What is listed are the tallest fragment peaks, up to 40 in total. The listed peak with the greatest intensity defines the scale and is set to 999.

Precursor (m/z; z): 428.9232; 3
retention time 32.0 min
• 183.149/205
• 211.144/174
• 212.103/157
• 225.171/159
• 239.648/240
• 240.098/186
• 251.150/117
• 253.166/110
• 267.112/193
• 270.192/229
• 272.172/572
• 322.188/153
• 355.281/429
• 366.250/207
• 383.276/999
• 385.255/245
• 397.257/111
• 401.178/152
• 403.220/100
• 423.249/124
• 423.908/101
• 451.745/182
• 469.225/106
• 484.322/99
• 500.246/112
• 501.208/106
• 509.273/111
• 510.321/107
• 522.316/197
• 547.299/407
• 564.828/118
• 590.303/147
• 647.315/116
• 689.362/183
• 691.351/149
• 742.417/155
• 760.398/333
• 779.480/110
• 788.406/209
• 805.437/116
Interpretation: RLIPPTEFRR (99%)
Modifications: none | Chemical formula: C58H97N19O14 | Theoretical neutral mass: 1283.7462 Da | Mass error: +1.2 ppm | Share of listed intensity explained: 47% | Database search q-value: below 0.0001 | Source protein: Uncharacterized protein (LMXM_25_2200, E9AXV4) | Protein positions: 116-125 | Observed mass: 1283.748 Da | Order not fixed by the main ion series: P5-E7, F8-R10
What each peak is: int. IP-CO at 183.149, int. IP at 211.144, y3 2+ at 239.648, b2-NH3 at 253.166, b2 at 270.192, a3 at 355.281, b3-NH3 at 366.250, b3 at 383.276, y6 2+ at 403.220, precursor-NH3 3+ at 423.249, y7 2+ at 451.745, y9 2+ at 564.828, y4-NH3 at 590.303, y5-NH3 at 691.351, y6-NH3 at 788.406, y6 at 805.437

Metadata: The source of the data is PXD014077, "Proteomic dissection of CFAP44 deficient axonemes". Taxon: Leishmania mexicana MHOM/GT/2001/U1103. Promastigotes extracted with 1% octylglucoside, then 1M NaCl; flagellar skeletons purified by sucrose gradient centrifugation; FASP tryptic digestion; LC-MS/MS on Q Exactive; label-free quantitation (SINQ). The sample: strain: MHOM/GT/2001/U1103 Cas9 T7; material: flagellar skeletons (axonemes) of promastigotes; genotype: parental (Cas9 T7); extract: detergent- and salt-insoluble flagellar skeleton fraction. The protease used was trypsin. Acquisition: HCD on Q Exactive.